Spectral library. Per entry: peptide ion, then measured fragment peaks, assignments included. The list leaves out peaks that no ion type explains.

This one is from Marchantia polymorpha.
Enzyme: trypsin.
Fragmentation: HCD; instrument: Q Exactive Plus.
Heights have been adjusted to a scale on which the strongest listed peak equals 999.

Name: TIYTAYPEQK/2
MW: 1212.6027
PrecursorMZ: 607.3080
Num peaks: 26
101.071 71 immonium Q
101.108 40 immonium K
102.055 34 immonium E
129.102 171 y1-H2O
130.086 70 y1-NH3
136.075 280 immonium Y
147.112 122 y1
187.143 999 a2
197.126 46 b2-H2O
215.138 298 b2
227.101 44 internal PE
237.123 61 internal YT-CO
247.107 39 internal YT-H2O
265.117 65 internal YT
275.171 53 y2
318.144 48 internal YTA-H2O
336.153 32 internal YTA
355.159 118 internal PEQ
378.203 35 b3
501.266 475 y4
532.275 32 b5-H2O
664.327 133 y5
735.360 131 y6
836.417 154 y7
981.454 47 y8-H2O
999.478 376 y8
Est. probability: 0.99

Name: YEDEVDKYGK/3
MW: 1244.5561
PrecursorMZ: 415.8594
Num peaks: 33
102.055 100 immonium E
129.102 166 y1-H2O
130.086 52 y1-NH3
136.076 999 immonium Y
147.113 66 y1
186.124 17 y2-H2O
187.108 41 y2-NH3
204.134 98 y2
217.082 112 internal ED-CO
227.066 71 internal ED-H2O
244.129 46 internal DK
245.076 133 internal ED
265.118 133 a2
293.114 34 b2
343.199 15 internal VDK
355.195 26 y6²⁺
356.109 42 internal EDE-H2O
367.197 123 y3
374.120 20 internal EDE
407.190 20 internal DKY
408.140 23 b3
410.712 82 y7-H2O²⁺
419.718 23 y7²⁺
477.230 75 y8²⁺
495.292 71 y4
532.748 183 y9-H2O²⁺
537.182 16 b4
541.751 44 y9²⁺
592.309 20 y5-H2O
610.319 165 y5
709.387 123 y6
838.432 32 y7
953.458 16 y8
Est. probability: 0.99

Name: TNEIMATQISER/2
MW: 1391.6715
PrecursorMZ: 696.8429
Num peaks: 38
102.055 32 immonium E
104.053 28 immonium M
175.118 102 y1
188.102 38 a2
198.087 24 b2-H2O
199.071 74 b2-NH3
215.138 31 internal EI-CO
216.097 502 b2
226.082 19 internal NE-H2O
230.113 16 internal TQ
243.134 20 internal EI
244.092 82 internal NE
304.160 30 y2
317.145 27 a3
327.128 32 b3-H2O
328.113 135 b3-NH3
339.166 18 internal NEI-H2O
345.139 693 b3
357.176 47 internal NEI
374.170 15 y3-NH3
391.193 123 y3
430.228 45 a4
440.213 22 b4-H2O
441.199 64 b4-NH3
458.222 117 b4
504.276 76 y4
589.264 19 b5
632.333 98 y5
688.326 18 prec-NH3²⁺
733.382 264 y6
786.409 26 y7-H2O
804.418 492 y7
917.451 46 y8-H2O
935.459 999 y8
1030.532 15 y9-H2O
1048.542 333 y9
1159.570 23 y10-H2O
1177.583 210 y10
Est. probability: 0.99

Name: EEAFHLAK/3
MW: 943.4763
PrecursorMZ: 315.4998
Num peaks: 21
102.055 303 a1
110.071 524 immonium H
120.081 999 immonium F
129.102 835 y1-H2O
130.086 453 y1-NH3
147.112 776 y1
200.139 88 y2-H2O
201.123 79 y2-NH3
218.149 382 y2
234.649 505 y4²⁺
241.081 175 b2-H2O
308.183 430 y5²⁺
322.186 69 internal HLA
331.233 348 y3
343.702 307 y6²⁺
356.170 164 internal AFH
398.218 129 internal FHL
399.218 292 y7-H2O²⁺
468.291 410 y4
469.252 66 internal AFHL
615.363 102 y5
Est. probability: 0.99

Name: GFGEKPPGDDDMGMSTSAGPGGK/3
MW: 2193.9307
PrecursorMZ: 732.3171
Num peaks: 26
102.055 125 immonium E
104.053 616 immonium M
120.081 326 immonium F
127.086 321 internal PG-CO
129.102 711 y1-H2O
130.086 94 y1-NH3
147.112 260 y1
155.081 217 internal PG
177.102 644 a2
189.069 109 internal MG
205.096 183 b2
283.138 99 internal AGPG
358.210 300 y4
391.162 96 b4
415.229 454 y5
486.265 257 y6
558.234 101 b11²⁺
573.296 439 y7
597.211 172 internal PPGDDD
674.344 386 y8
761.378 999 y9
838.841 206 y18²⁺
949.440 647 y11
995.920 111 y21²⁺
1115.458 462 b11
1303.508 210 b13
Est. probability: 0.99